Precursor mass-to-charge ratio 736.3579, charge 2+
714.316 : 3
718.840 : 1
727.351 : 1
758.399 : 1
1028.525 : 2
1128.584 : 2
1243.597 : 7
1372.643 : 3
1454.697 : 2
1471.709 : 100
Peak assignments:
* 714.32 = y_5
* 1128.58 = y_8 +TVK[hydroxyisobutyryl]
* 1243.60 = y_9 +D
* 1372.64 = y_10 +E
* 758.40 = b_6
* 727.35 = precursor-H2O 2+
* 1471.71 = precursor
Leading candidate: VEDTVK[hydroxyisobutyryl]HDWEK, 0.35

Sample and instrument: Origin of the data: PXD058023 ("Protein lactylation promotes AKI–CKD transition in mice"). Sample origin: Mus musculus. Conditions of this sample: material: kidney. The protease used was trypsin. Instrument | timsTOF Pro. These are deconvoluted peaks, so an ion of higher charge, the precursor included, can appear at its 1+ m/z.